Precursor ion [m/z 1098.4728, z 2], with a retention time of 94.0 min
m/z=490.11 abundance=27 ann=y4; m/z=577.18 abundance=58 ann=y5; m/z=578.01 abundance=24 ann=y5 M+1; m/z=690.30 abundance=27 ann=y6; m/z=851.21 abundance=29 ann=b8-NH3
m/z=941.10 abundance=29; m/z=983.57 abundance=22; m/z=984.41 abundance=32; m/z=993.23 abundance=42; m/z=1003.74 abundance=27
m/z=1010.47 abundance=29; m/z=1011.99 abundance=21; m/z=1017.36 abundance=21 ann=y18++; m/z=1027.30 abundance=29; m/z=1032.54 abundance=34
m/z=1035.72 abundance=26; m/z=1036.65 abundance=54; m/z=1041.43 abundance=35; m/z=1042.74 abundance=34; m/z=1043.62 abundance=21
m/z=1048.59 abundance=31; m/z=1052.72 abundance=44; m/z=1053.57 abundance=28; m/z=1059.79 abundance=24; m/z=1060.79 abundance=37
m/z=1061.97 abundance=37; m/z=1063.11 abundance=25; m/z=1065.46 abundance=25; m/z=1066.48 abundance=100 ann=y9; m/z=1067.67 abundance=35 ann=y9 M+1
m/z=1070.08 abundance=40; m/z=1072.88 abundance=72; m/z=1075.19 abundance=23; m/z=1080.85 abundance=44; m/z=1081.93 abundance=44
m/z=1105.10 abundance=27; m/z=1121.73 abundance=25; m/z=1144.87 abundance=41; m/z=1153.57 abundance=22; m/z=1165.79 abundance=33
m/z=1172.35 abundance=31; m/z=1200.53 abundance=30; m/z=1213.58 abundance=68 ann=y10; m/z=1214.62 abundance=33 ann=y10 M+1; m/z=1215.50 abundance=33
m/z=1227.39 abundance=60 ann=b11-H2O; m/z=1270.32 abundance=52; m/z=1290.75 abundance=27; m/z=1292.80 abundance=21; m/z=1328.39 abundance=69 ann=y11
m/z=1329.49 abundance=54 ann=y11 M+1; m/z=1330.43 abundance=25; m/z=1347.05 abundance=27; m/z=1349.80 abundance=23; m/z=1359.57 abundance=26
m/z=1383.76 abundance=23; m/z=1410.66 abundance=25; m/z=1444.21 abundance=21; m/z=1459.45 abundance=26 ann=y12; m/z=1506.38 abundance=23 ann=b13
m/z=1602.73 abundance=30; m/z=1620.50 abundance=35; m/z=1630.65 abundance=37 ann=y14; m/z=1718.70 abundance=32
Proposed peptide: YADESGNMDFDNFISCLVR
Estimated probability: 0.99
Modified residues: none; Formula: C94H138N24O33S2; Mass error: +0.5 ppm; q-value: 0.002; Residues whose order the peaks leave open: A2-S5, G6-N7, D11-F13, C16-R19

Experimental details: Proteins were cut into peptides with trypsin. Precursors were fragmented using CID. The fragment scans are low resolution (about ±0.5 m/z).